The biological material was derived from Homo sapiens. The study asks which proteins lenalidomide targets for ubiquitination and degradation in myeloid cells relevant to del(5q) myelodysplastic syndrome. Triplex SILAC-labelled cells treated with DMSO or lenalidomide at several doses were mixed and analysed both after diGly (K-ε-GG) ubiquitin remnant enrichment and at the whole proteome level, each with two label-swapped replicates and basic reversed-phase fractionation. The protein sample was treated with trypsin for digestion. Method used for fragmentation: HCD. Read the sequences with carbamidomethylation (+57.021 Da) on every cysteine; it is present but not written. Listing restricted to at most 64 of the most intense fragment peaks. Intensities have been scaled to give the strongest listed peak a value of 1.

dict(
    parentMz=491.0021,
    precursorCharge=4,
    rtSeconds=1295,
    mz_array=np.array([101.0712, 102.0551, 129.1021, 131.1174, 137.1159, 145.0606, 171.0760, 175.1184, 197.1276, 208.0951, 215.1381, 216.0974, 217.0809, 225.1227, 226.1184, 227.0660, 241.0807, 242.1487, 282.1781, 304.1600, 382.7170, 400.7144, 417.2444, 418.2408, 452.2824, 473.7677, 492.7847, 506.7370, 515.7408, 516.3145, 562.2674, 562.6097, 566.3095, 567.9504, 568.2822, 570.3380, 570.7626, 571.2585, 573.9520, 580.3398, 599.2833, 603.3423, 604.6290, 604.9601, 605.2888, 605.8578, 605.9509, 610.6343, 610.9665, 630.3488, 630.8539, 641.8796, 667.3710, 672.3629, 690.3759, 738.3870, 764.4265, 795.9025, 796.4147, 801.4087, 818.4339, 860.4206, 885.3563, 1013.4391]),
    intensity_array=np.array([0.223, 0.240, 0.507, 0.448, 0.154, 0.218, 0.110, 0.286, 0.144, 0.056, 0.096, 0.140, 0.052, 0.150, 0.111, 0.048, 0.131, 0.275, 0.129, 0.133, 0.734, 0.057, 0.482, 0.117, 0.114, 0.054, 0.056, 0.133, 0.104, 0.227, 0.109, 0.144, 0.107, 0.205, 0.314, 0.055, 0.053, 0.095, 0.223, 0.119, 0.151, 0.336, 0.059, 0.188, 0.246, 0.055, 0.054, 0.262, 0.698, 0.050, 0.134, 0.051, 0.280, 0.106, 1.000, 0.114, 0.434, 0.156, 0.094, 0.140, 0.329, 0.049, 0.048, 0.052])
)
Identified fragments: 690.3759 = y(6), 417.2444 = y(3), 603.3423 = y(5), 818.4339 = y(7), 175.1184 = y(1), 242.1487 = b(2), 102.0551 = immonium E, 516.3145 = y(4), 573.9520 = y(15)^3+, 101.0712 = immonium Q, 795.9025 = y(14)^2+, 225.1227 = b(2)-NH3, 801.4087 = y(7)-NH3, 304.1600 = y(2), 738.3870 = y(13)^2+, 566.3095 = y(10)^2+, 672.3629 = y(6)-H2O, 400.7144 = y(7)-H2O^2+, 473.7677 = y(8)^2+, 630.3488 = y(11)^2+, 860.4206 = y(15)^2+
What it could be:
  LQEDTDKANKQSSVLER (confidence 99%)
Calculated mass: 1959.9861 Da
Error: -3.5 ppm
Intensity explained: 39%
Bond coverage: 13 of 16
Species: Homo sapiens
Observed mass: 1959.979 Da
Order not shown by the fragments: L1-Q2, T5-D6, A8-N9